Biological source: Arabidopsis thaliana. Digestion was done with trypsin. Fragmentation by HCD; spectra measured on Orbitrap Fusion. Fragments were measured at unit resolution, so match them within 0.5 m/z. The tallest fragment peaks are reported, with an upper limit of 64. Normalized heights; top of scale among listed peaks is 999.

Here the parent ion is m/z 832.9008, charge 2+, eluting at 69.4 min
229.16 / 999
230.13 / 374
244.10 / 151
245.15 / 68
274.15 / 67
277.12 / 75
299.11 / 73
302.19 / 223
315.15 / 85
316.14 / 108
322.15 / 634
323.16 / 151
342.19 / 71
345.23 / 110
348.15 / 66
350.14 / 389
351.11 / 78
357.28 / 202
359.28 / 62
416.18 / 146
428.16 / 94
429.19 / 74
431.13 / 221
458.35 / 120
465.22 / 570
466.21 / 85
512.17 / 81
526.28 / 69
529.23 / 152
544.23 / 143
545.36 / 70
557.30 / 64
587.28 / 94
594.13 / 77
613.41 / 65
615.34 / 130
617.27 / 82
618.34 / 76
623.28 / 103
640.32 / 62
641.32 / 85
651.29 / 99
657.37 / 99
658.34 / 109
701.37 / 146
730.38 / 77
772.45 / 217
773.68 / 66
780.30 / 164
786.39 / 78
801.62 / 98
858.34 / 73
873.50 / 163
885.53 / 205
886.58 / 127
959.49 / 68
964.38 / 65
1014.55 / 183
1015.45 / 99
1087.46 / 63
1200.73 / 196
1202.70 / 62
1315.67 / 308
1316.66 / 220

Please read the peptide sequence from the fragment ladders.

Charge 2+ and m/z 832.9008 put the neutral mass of the precursor at 1663.787 Da.

y fragments, read from the C-terminus, starting with one water and one proton (19.018):
y2 229.16: +210.14 = tentatively L/I + P, order unknown
y3 357.28: +128.12 = K/Q
y4 458.35: +101.07 = T
y5 587.28: +128.93 = E
y6 701.37: +114.09 = N
y7 772.45: +71.08 = A
y8 885.53: +113.08 = L/I
y9 1014.55: +129.02 = E
y10 1200.73: +186.18 = W
y11 1315.67: +114.94 = D
MH+ - last y ion: 349.12 = tentatively W + Y, order unknown

The b-ion series, read from the N-terminus, with a start of 1.007 (one proton):
b2 350.14: +349.13 = tentatively W + Y, order unknown
b3 465.22: +115.08 = D
b4 651.29: +186.07 = W
b5 780.30: +129.01 = E
b7 964.38: +184.08 = tentatively A + L/I, or P + S, order unknown

Reading, N- to C-terminus: <gap 349.13>DWELANET(K/Q)<gap 210.14> (unresolved stretches are given as masses). Read L as L or I.

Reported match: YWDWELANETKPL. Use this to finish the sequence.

YW weighs 349.143, for the gap of 349.13.
PL weighs 210.137, for the gap of 210.14.
Its calculated mass is 1663.788 Da, and the precursor gives 1663.787.

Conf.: secure
Peak annotations: y2 229.16; a2 322.15; y6-H2O^2+ 342.19; b2 350.14; b2 M+1 351.11; y3 357.28; y4 458.35; b3 465.22; b3 M+1 466.21; y5 587.28; a4 623.28; b4 651.29; y11^2+ 658.34; y6 701.37; y7 772.45; b5 780.30; y8 885.53; y8 M+1 886.58; b7 964.38; y9 1014.55; y9 M+1 1015.45; y10 1200.73; y11 1315.67; y11 M+1 1316.66